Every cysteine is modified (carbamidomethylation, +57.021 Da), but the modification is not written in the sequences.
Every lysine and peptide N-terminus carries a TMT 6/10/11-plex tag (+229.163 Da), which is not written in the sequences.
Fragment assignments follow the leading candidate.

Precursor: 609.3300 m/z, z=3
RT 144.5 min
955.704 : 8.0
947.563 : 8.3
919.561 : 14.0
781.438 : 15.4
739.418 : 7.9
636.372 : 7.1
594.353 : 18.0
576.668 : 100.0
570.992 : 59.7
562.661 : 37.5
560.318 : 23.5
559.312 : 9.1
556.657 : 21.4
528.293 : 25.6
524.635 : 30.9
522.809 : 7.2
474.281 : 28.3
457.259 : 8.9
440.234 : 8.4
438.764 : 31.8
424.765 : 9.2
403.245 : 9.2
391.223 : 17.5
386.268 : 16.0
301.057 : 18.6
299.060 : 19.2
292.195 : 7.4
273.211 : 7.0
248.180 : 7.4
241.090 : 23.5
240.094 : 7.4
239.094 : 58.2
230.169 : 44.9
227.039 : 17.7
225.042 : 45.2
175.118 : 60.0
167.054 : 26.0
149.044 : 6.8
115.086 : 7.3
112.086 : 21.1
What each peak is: 175.118 [y1], 386.268 [b1], 403.245 [b5²⁺], 438.764 [b6²⁺], 947.563 [b7], 474.281 [b7²⁺], 522.809 [b8²⁺], 636.372 [b10²⁺], 457.259 [y4-H3PO4], 781.438 [y7-H3PO4], 391.223 [y7-H3PO4²⁺], 559.312 [y11-H3PO4²⁺], 594.353 [b3-NH3], 919.561 [a7], 576.668 [p-H3PO4³⁺], 112.086 [immonium R-NH3], 230.169 [tag ion]
Putative peptide: RPQPPAAPLNS(+79.97)GRR [99%]
Calculated monoisotopic mass: 1824.9675 Da
Precursor error: +0.4 ppm
Matched intensity: 46%
Source protein: Uncharacterized protein (CHLRE_09g387912v5, A0A2K3DDV8)
Species: Chlamydomonas reinhardtii
Precursor neutral mass: 1824.968 Da
Stretches of unproven order: P2-P5, L9-N10, S11-R13

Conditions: Sample origin: Chlamydomonas reinhardtii. The proteins had been digested by trypsin. These are HCD spectra.